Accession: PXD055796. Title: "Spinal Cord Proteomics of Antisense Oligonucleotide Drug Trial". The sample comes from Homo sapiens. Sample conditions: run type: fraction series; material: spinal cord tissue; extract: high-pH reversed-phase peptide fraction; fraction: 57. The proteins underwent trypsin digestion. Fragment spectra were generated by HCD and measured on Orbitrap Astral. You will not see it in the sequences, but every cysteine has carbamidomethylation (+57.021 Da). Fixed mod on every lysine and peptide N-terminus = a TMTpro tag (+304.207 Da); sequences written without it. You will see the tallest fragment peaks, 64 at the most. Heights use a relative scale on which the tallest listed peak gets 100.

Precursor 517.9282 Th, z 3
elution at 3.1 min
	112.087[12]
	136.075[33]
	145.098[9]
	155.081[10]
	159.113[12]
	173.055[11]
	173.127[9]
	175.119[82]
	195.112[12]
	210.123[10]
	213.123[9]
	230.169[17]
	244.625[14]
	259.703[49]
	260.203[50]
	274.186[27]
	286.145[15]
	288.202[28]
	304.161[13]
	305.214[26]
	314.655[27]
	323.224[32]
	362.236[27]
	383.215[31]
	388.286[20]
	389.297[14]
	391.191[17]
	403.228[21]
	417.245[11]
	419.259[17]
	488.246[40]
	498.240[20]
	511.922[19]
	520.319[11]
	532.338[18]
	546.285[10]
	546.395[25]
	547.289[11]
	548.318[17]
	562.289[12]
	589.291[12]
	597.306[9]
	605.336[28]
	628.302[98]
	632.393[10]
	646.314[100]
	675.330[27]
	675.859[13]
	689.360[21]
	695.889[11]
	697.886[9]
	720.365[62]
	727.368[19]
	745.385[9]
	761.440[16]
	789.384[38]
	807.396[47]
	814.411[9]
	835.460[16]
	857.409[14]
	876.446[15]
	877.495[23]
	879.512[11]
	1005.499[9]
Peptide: GWGDSVGTPSER
Assignment confidence: near certain
Chemical formula: C60[13C]7H103N17[15N]2O23 | Calculated monoisotopic mass: 1550.7650 Da | Precursor mass error: -1.4 ppm | Matched intensity: 51% | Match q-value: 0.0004 | From protein: Lysophosphatidylserine lipase ABHD12 (ABHD12, Q8N2K0) | Position in protein: 207-218 | Observed mass: 1550.763 Da
Peak assignments: y1 at 175.119, y2 at 304.161, y3 at 391.191, y4 at 488.246, y4 2+ at 244.625, y5 at 589.291, y6 at 646.314, y7 at 745.385, b1 at 362.236, b2 at 548.318, b3 at 605.336, b4 at 720.365, b5 at 807.396, y5-H2O 2+ at 286.145, y6-H2O at 628.302, y6-H2O 2+ at 314.655, y7-H2O at 727.368, y8-H2O at 814.411, b5-H2O at 789.384, a2 at 520.319, p-H2O 3+ at 511.922, int GD at 173.055, imm R-NH3 at 112.087, whole tag at 305.214